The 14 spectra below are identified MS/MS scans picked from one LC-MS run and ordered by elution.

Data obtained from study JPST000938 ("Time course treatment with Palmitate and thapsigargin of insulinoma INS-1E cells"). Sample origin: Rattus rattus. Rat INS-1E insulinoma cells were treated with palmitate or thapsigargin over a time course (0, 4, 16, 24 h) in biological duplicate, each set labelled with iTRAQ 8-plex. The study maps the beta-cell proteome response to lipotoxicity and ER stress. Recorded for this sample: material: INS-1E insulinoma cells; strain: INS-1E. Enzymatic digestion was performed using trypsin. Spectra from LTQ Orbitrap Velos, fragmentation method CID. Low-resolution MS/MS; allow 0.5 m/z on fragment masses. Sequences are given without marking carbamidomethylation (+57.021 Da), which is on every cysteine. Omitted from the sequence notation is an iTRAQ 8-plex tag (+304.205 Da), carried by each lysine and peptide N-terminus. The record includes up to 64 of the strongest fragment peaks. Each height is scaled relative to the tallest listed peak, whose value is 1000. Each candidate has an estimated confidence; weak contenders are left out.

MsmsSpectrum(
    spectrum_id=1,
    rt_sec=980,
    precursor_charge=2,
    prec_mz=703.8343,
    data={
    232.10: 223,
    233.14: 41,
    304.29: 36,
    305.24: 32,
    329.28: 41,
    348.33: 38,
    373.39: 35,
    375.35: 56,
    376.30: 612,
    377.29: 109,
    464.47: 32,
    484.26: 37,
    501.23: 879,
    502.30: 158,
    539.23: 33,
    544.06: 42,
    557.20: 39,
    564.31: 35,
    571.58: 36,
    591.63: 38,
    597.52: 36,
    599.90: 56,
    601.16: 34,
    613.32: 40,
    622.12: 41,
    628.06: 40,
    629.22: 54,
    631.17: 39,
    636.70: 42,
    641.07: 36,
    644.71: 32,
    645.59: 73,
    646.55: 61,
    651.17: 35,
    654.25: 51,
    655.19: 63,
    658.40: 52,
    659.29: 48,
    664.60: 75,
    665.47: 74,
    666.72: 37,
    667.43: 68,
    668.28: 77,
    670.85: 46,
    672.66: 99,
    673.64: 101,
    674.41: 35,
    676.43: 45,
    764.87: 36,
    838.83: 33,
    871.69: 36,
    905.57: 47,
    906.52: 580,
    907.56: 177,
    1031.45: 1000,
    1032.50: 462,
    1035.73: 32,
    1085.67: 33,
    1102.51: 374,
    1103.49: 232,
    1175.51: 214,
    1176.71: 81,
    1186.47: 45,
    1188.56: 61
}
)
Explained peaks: y2 = 232.10; a1 = 348.33; b1 = 376.30; b1 isotope = 377.29; y5-NH3 = 484.26; y5 = 501.23; y5 isotope = 502.30; a4 = 676.43; b6 = 906.52; b6 isotope = 907.56; y10 = 1031.45; y10 isotope = 1032.50; b9 = 1175.51
First choice: APACSDGPDGR [90%]

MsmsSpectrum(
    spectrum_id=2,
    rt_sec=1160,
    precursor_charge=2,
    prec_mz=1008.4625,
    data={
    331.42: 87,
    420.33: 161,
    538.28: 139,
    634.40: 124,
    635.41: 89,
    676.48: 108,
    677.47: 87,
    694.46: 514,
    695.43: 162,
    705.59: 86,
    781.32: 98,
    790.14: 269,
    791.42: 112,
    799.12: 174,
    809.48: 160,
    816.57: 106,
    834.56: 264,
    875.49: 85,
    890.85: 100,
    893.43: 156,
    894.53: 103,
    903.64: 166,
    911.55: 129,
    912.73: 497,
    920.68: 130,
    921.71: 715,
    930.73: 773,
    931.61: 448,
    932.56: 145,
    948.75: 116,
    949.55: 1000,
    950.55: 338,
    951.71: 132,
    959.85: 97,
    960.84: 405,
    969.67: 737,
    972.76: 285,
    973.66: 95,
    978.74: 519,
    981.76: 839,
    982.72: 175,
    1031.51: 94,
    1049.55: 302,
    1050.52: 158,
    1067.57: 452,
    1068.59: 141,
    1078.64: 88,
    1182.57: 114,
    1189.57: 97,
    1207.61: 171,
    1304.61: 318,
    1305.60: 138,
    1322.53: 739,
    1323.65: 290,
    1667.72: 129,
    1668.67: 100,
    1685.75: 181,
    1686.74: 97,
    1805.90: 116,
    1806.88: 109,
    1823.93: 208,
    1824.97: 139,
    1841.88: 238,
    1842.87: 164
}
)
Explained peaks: y2 = 331.42; b1 = 420.33; y5-H2O = 676.48; y5 = 694.46; y5 isotope = 695.43; b3 = 705.59; y6-H2O = 791.42; y12++ = 799.12; y6 = 809.48; b4-H2O = 816.57; b4 = 834.56; b12++ = 921.71; b5 = 949.55; b5 isotope = 950.55; y8 = 1067.57; y8 isotope = 1068.59; b6 = 1078.64; y9 = 1182.57; b7-H2O = 1189.57; b7 = 1207.61; b8-H2O = 1304.61; b8 = 1322.53; b8 isotope = 1323.65; b11-H2O = 1667.72; b11-H2O isotope = 1668.67; b11 = 1685.75; b11 isotope = 1686.74; b12-H2O = 1823.93; b12-H2O isotope = 1824.97; b12 = 1841.88; b12 isotope = 1842.87
First choice: DREEDEEDAYERR [99%]

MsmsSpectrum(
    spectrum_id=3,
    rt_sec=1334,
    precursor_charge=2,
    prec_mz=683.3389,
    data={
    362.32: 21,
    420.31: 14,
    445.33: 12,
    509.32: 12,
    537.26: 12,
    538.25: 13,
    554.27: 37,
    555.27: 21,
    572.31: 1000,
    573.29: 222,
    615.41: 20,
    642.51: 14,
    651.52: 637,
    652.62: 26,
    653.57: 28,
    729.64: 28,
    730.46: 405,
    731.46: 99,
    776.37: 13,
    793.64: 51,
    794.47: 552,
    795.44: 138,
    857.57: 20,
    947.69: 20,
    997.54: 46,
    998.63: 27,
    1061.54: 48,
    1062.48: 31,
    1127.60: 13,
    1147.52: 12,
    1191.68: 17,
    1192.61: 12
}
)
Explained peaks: b1 = 362.32; b2 = 509.32; y5-H2O = 554.27; y5 = 572.31; y5 isotope = 573.29; a4 = 651.52; b5 = 794.47; b5 isotope = 795.44; b9 = 1191.68; b9 isotope = 1192.61
First choice: GM(+15.99)GLDPQGDR [90%]

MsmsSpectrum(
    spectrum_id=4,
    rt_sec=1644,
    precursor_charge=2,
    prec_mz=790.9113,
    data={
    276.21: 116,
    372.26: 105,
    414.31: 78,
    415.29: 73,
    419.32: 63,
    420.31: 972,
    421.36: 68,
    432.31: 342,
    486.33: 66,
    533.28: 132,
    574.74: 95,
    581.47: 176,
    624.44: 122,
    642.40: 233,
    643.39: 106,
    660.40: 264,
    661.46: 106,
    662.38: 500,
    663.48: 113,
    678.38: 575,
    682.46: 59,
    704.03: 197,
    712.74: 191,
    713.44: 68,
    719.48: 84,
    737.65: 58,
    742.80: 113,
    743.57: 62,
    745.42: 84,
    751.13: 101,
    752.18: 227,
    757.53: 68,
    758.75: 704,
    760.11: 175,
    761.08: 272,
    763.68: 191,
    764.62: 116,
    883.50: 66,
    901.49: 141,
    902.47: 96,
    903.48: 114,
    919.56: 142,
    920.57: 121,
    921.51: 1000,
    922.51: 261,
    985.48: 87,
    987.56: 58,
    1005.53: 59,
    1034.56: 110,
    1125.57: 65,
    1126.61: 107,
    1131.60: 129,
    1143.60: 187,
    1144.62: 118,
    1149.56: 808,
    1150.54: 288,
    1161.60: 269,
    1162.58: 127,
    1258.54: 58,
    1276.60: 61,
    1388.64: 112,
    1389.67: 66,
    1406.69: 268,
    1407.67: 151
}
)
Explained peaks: y3-H2O = 414.31; b1 = 420.31; b1 isotope = 421.36; y3 = 432.31; b2 = 533.28; y10++ = 581.47; y5-H2O = 642.40; y5 = 660.40; y5 isotope = 661.46; b3 = 662.38; b3 isotope = 663.48; b10++ = 704.03; b4 = 719.48; y6-H2O = 757.53; y8-H2O = 901.49; b6-H2O = 903.48; y8 = 919.56; b6 = 921.51; b6 isotope = 922.51; b7 = 1034.56; b8-H2O = 1131.60; y10-H2O = 1143.60; b8 = 1149.56; b8 isotope = 1150.54; y10 = 1161.60; y10 isotope = 1162.58; b10-H2O = 1388.64; b10 = 1406.69; b10 isotope = 1407.67
First choice: DLEGSDIDTRR [99%]

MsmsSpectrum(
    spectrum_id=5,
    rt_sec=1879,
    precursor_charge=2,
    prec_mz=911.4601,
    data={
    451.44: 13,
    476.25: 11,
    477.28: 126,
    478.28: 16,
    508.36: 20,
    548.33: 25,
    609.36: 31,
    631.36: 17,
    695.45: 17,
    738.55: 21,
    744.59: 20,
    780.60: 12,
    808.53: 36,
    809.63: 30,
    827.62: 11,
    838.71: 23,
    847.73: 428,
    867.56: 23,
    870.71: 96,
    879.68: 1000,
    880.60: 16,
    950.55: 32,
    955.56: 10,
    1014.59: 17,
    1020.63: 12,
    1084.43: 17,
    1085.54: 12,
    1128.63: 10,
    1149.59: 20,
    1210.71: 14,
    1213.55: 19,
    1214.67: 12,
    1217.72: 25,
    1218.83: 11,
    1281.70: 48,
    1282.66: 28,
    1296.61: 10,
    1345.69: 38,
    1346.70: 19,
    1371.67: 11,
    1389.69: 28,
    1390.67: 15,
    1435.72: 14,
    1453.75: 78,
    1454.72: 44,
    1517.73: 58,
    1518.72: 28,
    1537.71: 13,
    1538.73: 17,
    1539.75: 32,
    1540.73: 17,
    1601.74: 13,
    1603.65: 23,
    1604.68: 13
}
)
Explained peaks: b2 = 477.28; b2 isotope = 478.28; b3 = 548.33; y3 = 609.36; y4 = 738.55; b5 = 808.53; y5 = 867.56; y9 = 1345.69; y9 isotope = 1346.70
First choice: GDAM(+15.99)IM(+15.99)EETGK [90%]

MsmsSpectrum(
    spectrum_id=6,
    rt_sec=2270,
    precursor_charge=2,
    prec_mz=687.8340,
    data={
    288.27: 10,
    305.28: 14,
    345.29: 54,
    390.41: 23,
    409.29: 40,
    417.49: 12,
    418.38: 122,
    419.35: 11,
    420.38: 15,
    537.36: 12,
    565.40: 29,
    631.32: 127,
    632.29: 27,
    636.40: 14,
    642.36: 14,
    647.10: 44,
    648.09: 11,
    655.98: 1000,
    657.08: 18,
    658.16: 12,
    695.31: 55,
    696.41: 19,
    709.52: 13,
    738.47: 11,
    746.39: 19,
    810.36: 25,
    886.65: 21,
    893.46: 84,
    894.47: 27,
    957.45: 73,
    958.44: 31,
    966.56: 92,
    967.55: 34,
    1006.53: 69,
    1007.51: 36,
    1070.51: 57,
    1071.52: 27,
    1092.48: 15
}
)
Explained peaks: a1 = 390.41; y3 = 409.29; b1 = 418.38; b1 isotope = 419.35; b2 = 565.40; y6 = 695.31; y6 isotope = 696.41; y7 = 810.36; y8 = 957.45; y8 isotope = 958.44; b6 = 966.56; b6 isotope = 967.55
First choice: IFDGNDSM(+15.99)R [99%]

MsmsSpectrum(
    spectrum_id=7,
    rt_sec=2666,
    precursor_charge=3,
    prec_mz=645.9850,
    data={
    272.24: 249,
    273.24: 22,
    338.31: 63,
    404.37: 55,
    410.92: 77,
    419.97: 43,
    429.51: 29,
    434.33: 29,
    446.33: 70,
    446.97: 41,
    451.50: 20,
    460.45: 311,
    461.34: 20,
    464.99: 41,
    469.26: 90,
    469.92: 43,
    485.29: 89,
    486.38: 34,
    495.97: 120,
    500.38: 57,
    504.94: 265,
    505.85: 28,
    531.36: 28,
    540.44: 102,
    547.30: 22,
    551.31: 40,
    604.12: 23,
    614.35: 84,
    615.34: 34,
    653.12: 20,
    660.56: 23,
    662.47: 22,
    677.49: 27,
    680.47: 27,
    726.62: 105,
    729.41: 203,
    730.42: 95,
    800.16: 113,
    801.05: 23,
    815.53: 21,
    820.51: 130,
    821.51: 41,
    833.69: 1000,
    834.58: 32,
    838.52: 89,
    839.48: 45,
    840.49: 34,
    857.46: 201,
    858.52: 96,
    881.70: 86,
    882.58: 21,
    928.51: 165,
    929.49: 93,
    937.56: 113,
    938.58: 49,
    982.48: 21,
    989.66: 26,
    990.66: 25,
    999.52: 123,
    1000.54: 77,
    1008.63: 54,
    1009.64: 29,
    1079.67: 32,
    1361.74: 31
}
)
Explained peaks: y2 = 338.31; b1 = 404.37; b6-H2O++ = 460.45; y7++ = 464.99; b6++ = 469.26; y3 = 485.29; y3 isotope = 486.38; b7-H2O++ = 495.97; y8++ = 500.38; b7++ = 504.94; b8-H2O++ = 531.36; b8++ = 540.44; b2 = 551.31; y4 = 614.35; y4 isotope = 615.34; b3 = 680.47; b11++ = 726.62; y5 = 729.41; y5 isotope = 730.42; b12++ = 800.16; b5-H2O = 820.51; b5-H2O isotope = 821.51; b5 = 838.52; y6 = 857.46; y6 isotope = 858.52; b13++ = 881.70; y7 = 928.51; y7 isotope = 929.49; b6 = 937.56; b6 isotope = 938.58; y8-NH3 = 982.48; y8 = 999.52; y8 isotope = 1000.54; b7 = 1008.63; b7 isotope = 1009.64; b8 = 1079.67
First choice: VM(+15.99)EGTVAAQDEFYR [99%]

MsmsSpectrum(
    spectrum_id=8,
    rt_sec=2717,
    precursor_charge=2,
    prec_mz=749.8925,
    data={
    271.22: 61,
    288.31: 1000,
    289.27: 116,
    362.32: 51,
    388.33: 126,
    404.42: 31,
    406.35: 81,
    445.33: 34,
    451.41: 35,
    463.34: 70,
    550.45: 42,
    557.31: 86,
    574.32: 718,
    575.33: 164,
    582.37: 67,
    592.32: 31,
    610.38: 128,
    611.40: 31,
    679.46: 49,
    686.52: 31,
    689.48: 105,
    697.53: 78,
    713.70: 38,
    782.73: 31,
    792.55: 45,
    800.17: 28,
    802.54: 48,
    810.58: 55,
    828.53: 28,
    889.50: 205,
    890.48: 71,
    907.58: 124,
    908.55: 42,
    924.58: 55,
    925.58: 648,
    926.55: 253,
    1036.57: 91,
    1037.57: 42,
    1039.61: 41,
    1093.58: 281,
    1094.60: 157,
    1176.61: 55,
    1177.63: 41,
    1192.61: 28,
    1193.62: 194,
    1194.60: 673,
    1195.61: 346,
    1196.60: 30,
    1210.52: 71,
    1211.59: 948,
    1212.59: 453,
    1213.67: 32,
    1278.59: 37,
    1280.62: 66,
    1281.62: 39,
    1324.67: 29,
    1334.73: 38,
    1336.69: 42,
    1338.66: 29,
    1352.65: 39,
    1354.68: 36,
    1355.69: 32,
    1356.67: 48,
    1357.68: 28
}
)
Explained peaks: y2-NH3 = 271.22; y2 = 288.31; b1 = 406.35; b2 = 463.34; y5-NH3 = 557.31; y5 = 574.32; y5 isotope = 575.33; a3 = 582.37; b3-H2O = 592.32; b3 = 610.38; b3 isotope = 611.40; b4-H2O = 679.46; y6 = 689.48; b4 = 697.53; b5-H2O = 792.55; y7 = 802.54; b5 = 810.58; y8 = 889.50; y8 isotope = 890.48; b6-H2O = 907.58; b6-H2O isotope = 908.55; b6 = 925.58; b6 isotope = 926.55; y9 = 1036.57; y9 isotope = 1037.57; b7 = 1039.61; y10 = 1093.58; y10 isotope = 1094.60; b9-H2O = 1193.62; b9-NH3 = 1194.60; b9-NH3 isotope = 1195.61; b9 = 1211.59; b9 isotope = 1212.59; b10 = 1324.67
First choice: TGFSLDNGDLR [99%]

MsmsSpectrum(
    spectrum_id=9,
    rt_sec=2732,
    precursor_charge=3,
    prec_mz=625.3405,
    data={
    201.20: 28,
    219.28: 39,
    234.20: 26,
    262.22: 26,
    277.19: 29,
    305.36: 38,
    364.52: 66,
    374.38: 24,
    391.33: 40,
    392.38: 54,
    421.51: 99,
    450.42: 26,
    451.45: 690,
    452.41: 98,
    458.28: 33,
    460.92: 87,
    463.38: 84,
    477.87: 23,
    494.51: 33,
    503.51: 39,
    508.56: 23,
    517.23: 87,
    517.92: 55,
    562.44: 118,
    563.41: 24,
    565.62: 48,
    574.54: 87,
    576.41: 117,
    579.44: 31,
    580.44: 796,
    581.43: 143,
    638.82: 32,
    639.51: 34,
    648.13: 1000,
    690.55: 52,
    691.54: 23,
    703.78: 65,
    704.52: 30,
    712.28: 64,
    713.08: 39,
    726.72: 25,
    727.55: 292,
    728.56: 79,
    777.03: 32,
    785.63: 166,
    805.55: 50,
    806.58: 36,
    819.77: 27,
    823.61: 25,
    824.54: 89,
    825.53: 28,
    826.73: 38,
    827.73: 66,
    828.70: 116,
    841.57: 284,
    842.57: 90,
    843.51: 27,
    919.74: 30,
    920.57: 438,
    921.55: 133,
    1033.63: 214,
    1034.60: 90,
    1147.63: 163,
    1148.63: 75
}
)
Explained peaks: b1 = 392.38; y4++ = 421.51; y1 = 451.45; y1 isotope = 452.41; b6++ = 460.92; b2 = 463.38; y5++ = 477.87; b7++ = 517.23; y2-H2O = 562.44; b8++ = 574.54; b3 = 576.41; y2 = 580.44; y2 isotope = 581.43; b9++ = 648.13; b4 = 690.55; b4 isotope = 691.54; y3 = 727.55; y3 isotope = 728.56; b5 = 805.55; y4-H2O = 823.61; y4-NH3 = 824.54; y4-NH3 isotope = 825.53; y4 = 841.57; y4 isotope = 842.57; b6 = 920.57; b6 isotope = 921.55; b7 = 1033.63; b7 isotope = 1034.60; b8 = 1147.63; b8 isotope = 1148.63
First choice: SALNDDINFEK [99%]

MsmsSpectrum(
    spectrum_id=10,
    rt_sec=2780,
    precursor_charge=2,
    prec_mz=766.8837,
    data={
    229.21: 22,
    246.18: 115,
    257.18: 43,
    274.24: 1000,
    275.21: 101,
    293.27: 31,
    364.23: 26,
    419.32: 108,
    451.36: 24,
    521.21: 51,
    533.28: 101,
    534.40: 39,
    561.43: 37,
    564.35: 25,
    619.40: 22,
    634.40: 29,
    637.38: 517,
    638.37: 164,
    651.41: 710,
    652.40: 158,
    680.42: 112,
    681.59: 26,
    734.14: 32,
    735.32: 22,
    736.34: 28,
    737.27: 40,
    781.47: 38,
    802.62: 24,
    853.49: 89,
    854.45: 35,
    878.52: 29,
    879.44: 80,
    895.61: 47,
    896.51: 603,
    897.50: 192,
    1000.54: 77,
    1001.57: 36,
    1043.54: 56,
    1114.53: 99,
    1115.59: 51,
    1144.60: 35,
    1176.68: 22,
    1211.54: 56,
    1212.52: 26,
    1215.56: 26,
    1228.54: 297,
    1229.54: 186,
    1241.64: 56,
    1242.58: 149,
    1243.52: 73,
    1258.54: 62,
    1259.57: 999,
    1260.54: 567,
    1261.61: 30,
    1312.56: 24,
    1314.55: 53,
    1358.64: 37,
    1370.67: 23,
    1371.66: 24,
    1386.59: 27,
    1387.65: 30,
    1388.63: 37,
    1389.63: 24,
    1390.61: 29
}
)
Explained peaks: y2-NH3 = 257.18; y2 = 274.24; b1 = 419.32; b2 = 533.28; b2 isotope = 534.40; y5-H2O = 619.40; y5 = 637.38; y5 isotope = 638.37; b3 = 680.42; b3 isotope = 681.59; b4 = 781.47; y7 = 853.49; y7 isotope = 854.45; b5-H2O = 878.52; b5-NH3 = 879.44; b5 = 896.51; b5 isotope = 897.50; y8 = 1000.54; y8 isotope = 1001.57; b6 = 1043.54; y9 = 1114.53; y9 isotope = 1115.59; b7 = 1144.60; b8-H2O = 1241.64; b8-NH3 = 1242.58; b8-NH3 isotope = 1243.52; b8 = 1259.57; b8 isotope = 1260.54; b9 = 1358.64
First choice: NNFTDFTDVR [99%]

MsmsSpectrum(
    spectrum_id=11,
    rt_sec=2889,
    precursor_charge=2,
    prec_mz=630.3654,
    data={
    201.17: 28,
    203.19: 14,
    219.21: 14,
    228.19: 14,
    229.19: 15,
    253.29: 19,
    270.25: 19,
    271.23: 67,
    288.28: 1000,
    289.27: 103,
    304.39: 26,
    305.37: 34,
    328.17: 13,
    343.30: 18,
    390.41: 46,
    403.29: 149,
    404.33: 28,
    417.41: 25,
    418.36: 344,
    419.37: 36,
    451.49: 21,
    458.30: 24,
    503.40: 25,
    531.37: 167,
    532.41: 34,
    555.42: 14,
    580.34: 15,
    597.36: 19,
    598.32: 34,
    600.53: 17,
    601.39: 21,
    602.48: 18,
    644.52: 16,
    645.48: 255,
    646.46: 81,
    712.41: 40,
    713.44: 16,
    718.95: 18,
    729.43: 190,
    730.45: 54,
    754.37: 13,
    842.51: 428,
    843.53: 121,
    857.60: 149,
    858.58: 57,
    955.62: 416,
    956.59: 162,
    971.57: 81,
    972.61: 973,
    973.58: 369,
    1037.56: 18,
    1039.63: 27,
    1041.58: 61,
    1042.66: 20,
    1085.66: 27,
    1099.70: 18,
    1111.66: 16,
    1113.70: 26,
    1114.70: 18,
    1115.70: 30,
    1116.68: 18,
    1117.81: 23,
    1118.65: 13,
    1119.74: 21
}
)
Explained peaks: y2-NH3 = 271.23; y2 = 288.28; a1 = 390.41; y3 = 403.29; y3 isotope = 404.33; b1 = 418.36; b1 isotope = 419.37; a2 = 503.40; b2 = 531.37; b2 isotope = 532.41; y5-NH3 = 598.32; b3 = 645.48; b3 isotope = 646.46; y6-NH3 = 712.41; y6-NH3 isotope = 713.44; y6 = 729.43; y6 isotope = 730.45; y7 = 842.51; y7 isotope = 843.53; b5 = 857.60; b5 isotope = 858.58; b6-NH3 = 955.62; b6-NH3 isotope = 956.59; b6 = 972.61; b6 isotope = 973.58; b7 = 1085.66
First choice: LLNPDDLR [98%]

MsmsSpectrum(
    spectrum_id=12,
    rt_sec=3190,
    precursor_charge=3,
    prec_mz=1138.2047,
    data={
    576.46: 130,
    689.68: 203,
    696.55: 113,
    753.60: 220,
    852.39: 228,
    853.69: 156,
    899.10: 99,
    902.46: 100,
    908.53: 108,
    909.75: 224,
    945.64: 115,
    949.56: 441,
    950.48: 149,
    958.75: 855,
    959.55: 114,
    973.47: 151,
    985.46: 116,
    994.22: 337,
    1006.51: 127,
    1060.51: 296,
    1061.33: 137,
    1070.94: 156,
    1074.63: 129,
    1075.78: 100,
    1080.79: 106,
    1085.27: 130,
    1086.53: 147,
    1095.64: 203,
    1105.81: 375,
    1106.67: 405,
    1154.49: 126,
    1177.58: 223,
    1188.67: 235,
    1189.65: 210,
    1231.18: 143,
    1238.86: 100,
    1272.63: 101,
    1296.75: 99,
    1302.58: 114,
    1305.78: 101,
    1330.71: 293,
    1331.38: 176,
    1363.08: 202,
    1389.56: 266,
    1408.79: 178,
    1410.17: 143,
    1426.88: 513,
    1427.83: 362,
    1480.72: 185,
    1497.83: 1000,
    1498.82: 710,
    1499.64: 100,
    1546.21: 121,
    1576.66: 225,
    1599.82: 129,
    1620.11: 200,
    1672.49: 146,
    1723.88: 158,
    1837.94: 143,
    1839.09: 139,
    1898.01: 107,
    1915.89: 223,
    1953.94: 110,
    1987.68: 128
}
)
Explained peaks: b3 = 576.46; b4 = 689.68; y6 = 753.60; b6 = 909.75; y17-H2O++ = 949.56; y17++ = 958.75; y8 = 973.47; y18++ = 994.22; y9 = 1060.51; y9 isotope = 1061.33; b8-H2O = 1105.81; y10 = 1188.67; y10 isotope = 1189.65; y11 = 1302.58; b23++ = 1330.71; y12 = 1389.56; b11-H2O = 1408.79; b11 = 1426.88; b11 isotope = 1427.83; b12 = 1497.83; b12 isotope = 1498.82; b27++ = 1576.66; b28++ = 1620.11; b15 = 1837.94; b15 isotope = 1839.09; y17 = 1915.89
First choice: SALLYGTLSSEAPQDGESNQSGYCAM(+15.99)ISR [90%]

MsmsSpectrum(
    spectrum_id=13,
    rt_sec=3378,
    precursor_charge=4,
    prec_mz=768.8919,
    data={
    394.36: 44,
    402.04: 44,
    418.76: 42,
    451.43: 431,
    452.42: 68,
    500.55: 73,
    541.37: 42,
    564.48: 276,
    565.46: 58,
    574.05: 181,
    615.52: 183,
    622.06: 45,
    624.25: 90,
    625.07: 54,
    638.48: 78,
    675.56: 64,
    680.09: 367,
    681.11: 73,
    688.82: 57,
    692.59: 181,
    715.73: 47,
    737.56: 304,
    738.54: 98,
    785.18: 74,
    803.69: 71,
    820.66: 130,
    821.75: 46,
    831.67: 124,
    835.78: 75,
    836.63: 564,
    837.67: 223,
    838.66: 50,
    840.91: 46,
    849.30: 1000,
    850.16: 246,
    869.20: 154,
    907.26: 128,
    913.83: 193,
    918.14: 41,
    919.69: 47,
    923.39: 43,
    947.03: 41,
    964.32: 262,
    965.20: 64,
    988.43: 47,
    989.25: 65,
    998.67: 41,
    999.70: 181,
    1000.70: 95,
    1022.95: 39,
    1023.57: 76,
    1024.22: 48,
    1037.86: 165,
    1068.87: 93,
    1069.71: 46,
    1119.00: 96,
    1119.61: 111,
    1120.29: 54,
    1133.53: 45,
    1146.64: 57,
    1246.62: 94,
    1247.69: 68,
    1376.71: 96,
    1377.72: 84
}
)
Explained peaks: y1 = 451.43; y1 isotope = 452.42; y2 = 564.48; y2 isotope = 565.46; b7++ = 574.05; y7++ = 622.06; b3 = 638.48; y3-NH3 = 675.56; y3 = 692.59; b4 or b10++ = 737.56; b11-H2O++ = 785.18; y4-NH3 = 803.69; y4 = 820.66; y4 isotope = 821.75; b5 = 836.63; b5 isotope = 837.67; y11++ = 849.30; b13-H2O++ = 907.26; y12++ = 913.83; y5 = 919.69; y13++ = 964.32; b6 = 999.70; b6 isotope = 1000.70; y14++ = 1037.86; b15-H2O++ = 1068.87; b7 = 1146.64; b9 = 1376.71; b9 isotope = 1377.72
First choice: GFEVVYM(+15.99)TEPIDEYCVQQLK [99%]

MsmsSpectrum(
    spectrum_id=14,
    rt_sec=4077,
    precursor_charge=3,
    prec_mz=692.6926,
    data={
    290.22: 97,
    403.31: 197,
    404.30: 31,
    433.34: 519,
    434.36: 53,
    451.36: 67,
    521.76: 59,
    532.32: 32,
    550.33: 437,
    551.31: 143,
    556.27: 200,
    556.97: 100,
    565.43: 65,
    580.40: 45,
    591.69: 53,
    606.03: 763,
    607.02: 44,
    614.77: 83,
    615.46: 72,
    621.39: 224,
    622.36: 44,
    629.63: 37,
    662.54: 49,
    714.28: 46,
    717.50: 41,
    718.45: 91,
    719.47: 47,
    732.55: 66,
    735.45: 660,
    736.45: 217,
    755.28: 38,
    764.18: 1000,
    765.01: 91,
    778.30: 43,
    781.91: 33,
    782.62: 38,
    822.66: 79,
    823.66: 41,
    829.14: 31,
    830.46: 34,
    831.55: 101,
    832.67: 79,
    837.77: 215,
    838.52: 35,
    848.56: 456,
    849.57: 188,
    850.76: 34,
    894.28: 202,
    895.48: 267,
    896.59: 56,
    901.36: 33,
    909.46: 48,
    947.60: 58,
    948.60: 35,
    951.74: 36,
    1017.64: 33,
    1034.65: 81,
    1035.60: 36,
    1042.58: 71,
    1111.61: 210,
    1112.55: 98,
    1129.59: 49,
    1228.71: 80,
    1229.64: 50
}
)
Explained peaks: y2 = 290.22; y3 = 403.31; y3 isotope = 404.30; b1 = 433.34; b1 isotope = 434.36; y4-H2O = 532.32; y4 = 550.33; y4 isotope = 551.31; b7-H2O++ = 556.27; b7++ = 565.43; b8-H2O++ = 606.03; b8++ = 614.77; y5 = 621.39; y5 isotope = 622.36; y6-H2O = 717.50; y6-NH3 = 718.45; b4 = 732.55; y6 = 735.45; y6 isotope = 736.45; b11++ = 764.18; y14++ = 822.66; y7-NH3 = 831.55; b12++ = 837.77; y7 = 848.56; y7 isotope = 849.57; b13++ = 894.28; b5 = 895.48; b5 isotope = 896.59; y8 = 947.60; y8 isotope = 948.60; b14++ = 951.74; y9-NH3 = 1017.64; y9 = 1034.65; y9 isotope = 1035.60; b6 = 1042.58; b7-H2O = 1111.61; b7-H2O isotope = 1112.55; b7 = 1129.59; b8 = 1228.71; b8 isotope = 1229.64
First choice: QPDSYFSVLNAFLDR [99%]